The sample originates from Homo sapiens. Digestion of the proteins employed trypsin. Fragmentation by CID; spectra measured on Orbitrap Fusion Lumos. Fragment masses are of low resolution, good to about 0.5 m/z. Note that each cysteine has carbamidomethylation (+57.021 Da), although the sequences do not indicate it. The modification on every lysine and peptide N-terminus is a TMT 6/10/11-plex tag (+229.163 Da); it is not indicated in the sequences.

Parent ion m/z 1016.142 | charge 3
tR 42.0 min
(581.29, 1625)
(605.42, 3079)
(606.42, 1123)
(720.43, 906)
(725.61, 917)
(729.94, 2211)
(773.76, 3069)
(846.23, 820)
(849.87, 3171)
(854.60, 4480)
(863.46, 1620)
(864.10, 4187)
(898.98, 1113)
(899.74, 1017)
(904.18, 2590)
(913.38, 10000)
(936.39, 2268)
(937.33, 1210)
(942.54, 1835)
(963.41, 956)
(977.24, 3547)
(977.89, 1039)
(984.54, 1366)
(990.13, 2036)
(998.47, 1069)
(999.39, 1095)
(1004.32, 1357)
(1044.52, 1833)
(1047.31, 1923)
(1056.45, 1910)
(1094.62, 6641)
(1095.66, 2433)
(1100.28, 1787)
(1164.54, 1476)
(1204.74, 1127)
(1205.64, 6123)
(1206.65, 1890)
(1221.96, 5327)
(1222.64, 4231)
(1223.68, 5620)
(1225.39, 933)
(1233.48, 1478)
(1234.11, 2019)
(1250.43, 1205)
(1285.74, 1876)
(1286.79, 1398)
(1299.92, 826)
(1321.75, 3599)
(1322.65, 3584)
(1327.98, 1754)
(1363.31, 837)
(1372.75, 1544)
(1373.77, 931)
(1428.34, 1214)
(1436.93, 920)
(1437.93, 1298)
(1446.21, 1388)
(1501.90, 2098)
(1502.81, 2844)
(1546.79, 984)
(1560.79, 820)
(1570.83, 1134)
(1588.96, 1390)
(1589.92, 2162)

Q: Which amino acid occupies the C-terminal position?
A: Arginine, i.e. R.

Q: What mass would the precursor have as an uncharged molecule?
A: In daltons, 3045.404, from (m/z − 1.00728) × 3.

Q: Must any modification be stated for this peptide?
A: Nope.

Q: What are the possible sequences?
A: YSTPTYTGGQSESHVQSASEDTVTER
Probability: 99%

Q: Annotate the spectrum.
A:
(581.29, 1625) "b3"
(605.42, 3079) "y5"
(606.42, 1123) "y5 iso1"
(720.43, 906) "y6"
(725.61, 917) "unassigned"
(729.94, 2211) "y13++"
(773.76, 3069) "y14++"
(846.23, 820) "unassigned"
(849.87, 3171) "unassigned"
(854.60, 4480) "b14-H2O++"
(863.46, 1620) "b14++"
(864.10, 4187) "unassigned"
(898.98, 1113) "unassigned"
(899.74, 1017) "unassigned"
(904.18, 2590) "b15-H2O++"
(913.38, 10000) "b15++"
(936.39, 2268) "unassigned"
(937.33, 1210) "unassigned"
(942.54, 1835) "b6"
(963.41, 956) "unassigned"
(977.24, 3547) "b16++"
(977.89, 1039) "unassigned"
(984.54, 1366) "unassigned"
(990.13, 2036) "unassigned"
(998.47, 1069) "unassigned"
(999.39, 1095) "unassigned"
(1004.32, 1357) "unassigned"
(1044.52, 1833) "unassigned"
(1047.31, 1923) "b18-H2O++"
(1056.45, 1910) "b18++"
(1094.62, 6641) "y10"
(1095.66, 2433) "y10 iso1"
(1100.28, 1787) "unassigned"
(1164.54, 1476) "unassigned"
(1204.74, 1127) "unassigned"
(1205.64, 6123) "y11-NH3"
(1206.65, 1890) "y11-NH3 iso1"
(1221.96, 5327) "b21++"
(1222.64, 4231) "y11"
(1223.68, 5620) "unassigned"
(1225.39, 933) "unassigned"
(1233.48, 1478) "unassigned"
(1234.11, 2019) "unassigned"
(1250.43, 1205) "unassigned"
(1285.74, 1876) "b10"
(1286.79, 1398) "b10 iso1"
(1299.92, 826) "unassigned"
(1321.75, 3599) "y12"
(1322.65, 3584) "y12 iso1"
(1327.98, 1754) "y25++"
(1363.31, 837) "b24-H2O++"
(1372.75, 1544) "b11"
(1373.77, 931) "b11 iso1"
(1428.34, 1214) "unassigned"
(1436.93, 920) "b25++"
(1437.93, 1298) "unassigned"
(1446.21, 1388) "unassigned"
(1501.90, 2098) "b12"
(1502.81, 2844) "unassigned"
(1546.79, 984) "unassigned"
(1560.79, 820) "unassigned"
(1570.83, 1134) "b13-H2O"
(1588.96, 1390) "b13"
(1589.92, 2162) "unassigned"

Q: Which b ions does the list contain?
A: b3, b6, b10, b11, b12, b13, b14, b15, b16, b18, b21 and b25.

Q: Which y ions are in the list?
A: y5, y6, y10, y11, y12, y13, y14 and y25.

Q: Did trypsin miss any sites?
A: No site was missed.